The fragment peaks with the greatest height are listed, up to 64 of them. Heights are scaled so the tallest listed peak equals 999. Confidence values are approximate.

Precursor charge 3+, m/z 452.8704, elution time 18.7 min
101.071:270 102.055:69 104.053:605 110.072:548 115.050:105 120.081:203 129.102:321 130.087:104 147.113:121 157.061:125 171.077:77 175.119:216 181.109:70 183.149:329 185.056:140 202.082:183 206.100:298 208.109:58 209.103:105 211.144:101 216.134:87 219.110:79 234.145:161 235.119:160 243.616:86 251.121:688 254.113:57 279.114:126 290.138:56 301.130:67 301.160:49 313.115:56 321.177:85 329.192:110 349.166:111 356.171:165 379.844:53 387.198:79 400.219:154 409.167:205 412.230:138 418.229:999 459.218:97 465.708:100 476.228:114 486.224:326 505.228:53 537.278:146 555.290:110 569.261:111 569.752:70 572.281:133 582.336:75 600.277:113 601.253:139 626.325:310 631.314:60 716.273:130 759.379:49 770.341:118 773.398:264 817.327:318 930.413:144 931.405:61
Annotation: 101.071 immonium Q; 110.072 immonium H; 175.119 y1; 185.056 b2-NH3; 202.082 b2; 243.616 y3^2; 301.130 y4^2; 313.115 b3-NH3; 349.166 y2; 409.167 y6^2; 465.708 y7^2; 486.224 y3; 505.228 y8-H2O^2; 569.261 y9-H2O^2; 569.752 y9-NH3^2; 601.253 y4; 716.273 y5; 817.327 y6; 930.413 y7
Assignment: SNQPLTDDHC[+71.0371]R
Posterior probability: 90%
Modifications: propionamide on C10
Monoisotopic mass: 1355.5888 Da
Precursor error: +0.4 ppm
Bonds covered: 8 of 10
Order taken from the database: S1-N2, Q3-P4

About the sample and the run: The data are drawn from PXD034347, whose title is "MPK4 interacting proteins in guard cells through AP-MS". Source organism: Arabidopsis thaliana. Digested with trypsin. Recorded with HCD fragmentation (instrument: Q Exactive).